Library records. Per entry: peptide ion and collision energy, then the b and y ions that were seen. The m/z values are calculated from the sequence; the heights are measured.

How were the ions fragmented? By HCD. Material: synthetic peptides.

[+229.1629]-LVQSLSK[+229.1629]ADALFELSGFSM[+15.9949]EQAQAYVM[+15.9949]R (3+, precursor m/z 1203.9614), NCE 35
175.119 10 y1
322.154 2 y2
343.254 28 b1
421.223 4 y3
442.323 19 b2
570.381 14 b3
584.286 4 y4
607.897 9 b7 2+
643.416 9 b8 2+
655.323 5 y5
657.413 8 b4
700.929 100 b9 2+
736.448 39 b10 2+
770.497 7 b5
783.382 3 y6
792.990 44 b11 2+
854.419 5 y7
857.529 5 b6
866.524 33 b12 2+
931.045 61 b13 2+
982.477 4 y8
987.587 29 b14 2+
1031.103 16 b15 2+
1059.614 15 b16 2+
1111.520 3 y9
1133.148 5 b17 2+
1176.664 9 b18 2+
1214.787 2 b7
1250.182 1 b19 2+
1285.824 3 b8
1345.588 3 y11
1378.733 1 b21 2+
1400.851 8 b9
1414.251 2 b22 2+
1584.973 3 b11
1636.709 1 y14

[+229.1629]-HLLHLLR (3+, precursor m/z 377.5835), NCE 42
175.119 60 y1
184.118 9 b1 2+
269.677 7 y4 2+
288.203 16 y2
367.229 100 b1
401.287 25 y3
480.313 27 b2
538.346 15 y4
593.397 5 b3
651.430 3 y5

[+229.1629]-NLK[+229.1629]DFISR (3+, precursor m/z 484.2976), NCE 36
175.119 27 y1
262.151 5 y2
344.213 13 b1
407.781 10 b3 2+
457.297 6 b2
465.295 100 b4 2+
497.798 7 y6 2+
522.303 56 y4
538.829 55 b5 2+
554.340 11 y7 2+
595.371 23 b6 2+
637.330 7 y5
638.887 30 b7 2+

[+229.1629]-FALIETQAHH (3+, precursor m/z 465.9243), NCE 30
156.077 13 y1
293.136 7 y2
297.143 5 y5 2+
361.664 1 y6 2+
364.173 10 y3
377.239 4 b1
418.206 1 y7 2+
448.276 40 b2
492.231 6 y4
561.360 100 b3
593.279 23 y5
674.444 25 b4
722.322 18 y6
803.486 8 b5
835.406 2 y7

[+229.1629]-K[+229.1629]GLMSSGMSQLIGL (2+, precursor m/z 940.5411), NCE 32
189.123 1 y2
302.207 2 y3
560.333 3 b7 2+
587.428 2 b1
625.854 8 b8 2+
669.370 13 b9 2+
733.399 100 b10 2+
757.534 2 b3
789.941 84 b11 2+
846.483 24 b12 2+
874.994 8 b13 2+
888.574 2 b4
1250.700 2 b8
1337.732 2 b9
1465.791 2 b10

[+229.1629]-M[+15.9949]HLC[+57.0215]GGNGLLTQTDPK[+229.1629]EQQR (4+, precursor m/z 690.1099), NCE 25
394.193 20 b4 2+
507.798 100 y6 2+
514.265 40 b2
536.747 60 b8 2+
593.289 60 b9 2+
649.831 20 b10 2+
679.865 20 y9 2+
730.389 80 y10 2+
786.931 100 y11 2+
871.984 40 y13 2+
872.421 40 b14 2+
986.026 40 y16 2+
1066.042 40 y17 2+

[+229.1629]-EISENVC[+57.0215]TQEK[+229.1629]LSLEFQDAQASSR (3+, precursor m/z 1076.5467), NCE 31
175.119 13 y1
349.183 7 y3
359.213 35 b1
420.220 8 y4
472.297 24 b2
548.279 8 y5
559.329 11 b3
619.316 100 y6
688.371 13 b4
734.343 12 y7
802.414 14 b5
862.401 5 y8
888.964 41 b11 2+
901.483 16 b6
904.989 29 y14 2+
945.506 49 b12 2+
989.022 30 b13 2+
1009.470 34 y9
1045.564 30 b14 2+
1061.513 15 b7
1110.085 39 b15 2+
1138.512 17 y10
1162.561 7 b8
1164.079 20 y18 2+
1183.619 18 b16 2+
1213.613 9 y19 2+
1247.649 13 b17 2+
1251.596 12 y11
1270.634 26 y20 2+
1305.162 92 b18 2+
1338.628 27 y12
1340.681 18 b19 2+
1378.672 32 y22 2+
1419.662 12 b10
1435.214 22 y23 2+
1451.713 16 y13
1527.260 13 b23 2+

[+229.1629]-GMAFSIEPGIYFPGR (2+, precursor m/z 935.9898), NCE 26
175.119 8 y1
287.192 10 b1
329.193 29 y3
418.232 22 b2
476.262 13 y4
489.269 26 b3
636.338 24 b4
639.325 9 y5
723.370 16 b5
836.454 24 b6
906.483 100 y8
965.496 93 b7
1035.526 16 y9
1119.571 2 b9
1148.610 6 y10
1232.655 6 b10
1235.642 12 y11
1382.710 6 y12
1453.747 4 y13

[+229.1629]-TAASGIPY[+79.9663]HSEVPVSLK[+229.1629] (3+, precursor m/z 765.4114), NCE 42
331.218 13 b1
376.276 56 y1
386.760 2 y5 2+
402.255 14 b2
473.292 13 b3
489.360 18 y2
560.324 20 b4
576.392 44 y3
604.289 11 b9 2+
617.346 100 b5
647.805 11 b10 2+
675.460 13 y4
712.326 6 b11 2+
730.430 97 b6
772.513 82 y5
827.482 5 b7
871.581 6 y6
1000.624 4 y7
1070.512 13 b8
1087.656 5 y8

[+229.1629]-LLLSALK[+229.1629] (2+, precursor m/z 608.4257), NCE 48
343.254 100 b1
376.276 62 y1
456.338 52 b2
489.360 26 y2
560.397 15 y3
569.422 21 b3
647.429 22 y4
656.454 20 b4
727.492 8 b5
760.513 9 y5
840.576 2 b6
873.597 6 y6

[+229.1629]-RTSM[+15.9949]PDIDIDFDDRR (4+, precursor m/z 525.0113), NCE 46
166.114 80 y2 2+
175.119 86 y1
193.639 8 b1 2+
223.627 100 y3 2+
244.163 4 b2 2+
281.141 7 y4 2+
287.679 12 b3 2+
331.220 21 y2
354.675 61 y5 2+
361.197 7 b4 2+
386.271 3 b1
412.188 7 y6 2+
446.247 4 y3
467.237 21 b6 2+
468.730 29 y7 2+
487.319 1 b2
526.244 7 y8 2+
561.274 1 y4
581.292 7 b8 2+
582.786 11 y9 2+
688.826 4 y11 2+
708.342 3 y5

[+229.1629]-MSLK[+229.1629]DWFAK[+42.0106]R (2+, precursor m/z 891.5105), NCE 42
175.119 46 y1
361.211 20 b1
416.262 8 y3
448.243 21 b2
517.309 35 b5 2+
561.327 7 b3
563.330 11 y4
610.349 9 b6 2+
683.883 9 b7 2+
749.409 100 y5
804.455 9 b9 2+
864.436 11 y6
918.585 10 b4
1033.612 27 b5
1366.759 8 b7
1421.810 9 y9

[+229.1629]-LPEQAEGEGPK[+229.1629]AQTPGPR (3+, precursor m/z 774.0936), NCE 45
175.119 15 y1
272.172 8 y2
329.193 5 y3
343.254 100 b1
426.246 60 y4
440.307 4 b2
527.294 14 y5
569.350 29 b3
590.854 7 y9 2+
619.364 21 y10 2+
655.352 12 y6
683.886 2 y11 2+
697.408 20 b4
712.396 11 y12 2+
726.389 20 y7
768.445 14 b5
776.918 3 y13 2+
797.946 3 b11 2+
833.464 2 b12 2+
876.466 3 y15 2+
897.488 17 b6
940.987 3 y16 2+
954.509 7 b7
989.513 6 y17 2+
1140.573 4 b9
1180.700 8 y9
1237.721 16 y10
1366.764 3 y11
1423.786 12 y12
1552.828 6 y13
1623.865 5 y14

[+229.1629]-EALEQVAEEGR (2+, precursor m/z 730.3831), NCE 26
175.119 32 y1
232.140 100 y2
359.213 71 b1
361.183 80 y3
430.250 41 b2
543.334 28 b3
561.263 19 y5
660.331 17 y6
672.377 67 b4
788.390 45 y7
800.435 59 b5
899.504 51 b6
917.432 28 y8
970.541 32 b7
1030.516 25 y9
1099.583 64 b8
1101.553 80 y10
1228.626 57 b9
1285.647 25 b10